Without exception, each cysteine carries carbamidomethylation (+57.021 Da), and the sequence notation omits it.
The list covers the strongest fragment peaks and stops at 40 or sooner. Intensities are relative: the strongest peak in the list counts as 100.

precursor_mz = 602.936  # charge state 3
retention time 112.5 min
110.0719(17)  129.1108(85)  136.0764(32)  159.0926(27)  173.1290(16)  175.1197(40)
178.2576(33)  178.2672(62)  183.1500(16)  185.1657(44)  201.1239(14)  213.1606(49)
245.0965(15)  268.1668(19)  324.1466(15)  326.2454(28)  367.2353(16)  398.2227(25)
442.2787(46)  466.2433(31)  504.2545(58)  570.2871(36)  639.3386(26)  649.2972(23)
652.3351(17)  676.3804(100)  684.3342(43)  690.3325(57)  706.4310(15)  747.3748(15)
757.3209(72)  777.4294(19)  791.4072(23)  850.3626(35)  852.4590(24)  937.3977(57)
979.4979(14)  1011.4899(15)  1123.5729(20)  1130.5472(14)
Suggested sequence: PVAVCDDISCWSQNR
Probability correct: 99%
Other possibilities: none
Chemical formula: C74H115N23O26S2
Cleavages seen: 8 of 14
Organism: Rhizobium etli
Stretches of unproven order: P1-A3, C5-D7, S12-N14
Ion assignments: [(159.0926, "imm W"), (175.1197, "y1+"), (268.1668, "b3+"), (367.2353, "b4+"), (504.2545, "y4+"), (690.3325, "y5+"), (757.3209, "b7+"), (850.3626, "y6+"), (937.3977, "y7+")]

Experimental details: The sample was sourced from Rhizobium etli CFN 42. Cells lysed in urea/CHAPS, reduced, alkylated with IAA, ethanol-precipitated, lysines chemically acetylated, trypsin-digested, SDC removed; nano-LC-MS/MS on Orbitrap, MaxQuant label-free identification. Recorded for this sample: strain: CFN42; material: bacteroids from root nodules; setting: symbiosis with Phaseolus vulgaris; time: 18 days post-inoculation. Proteolysis was carried out with trypsin. Mass spectrometer: LTQ. Fragmentation method: HCD.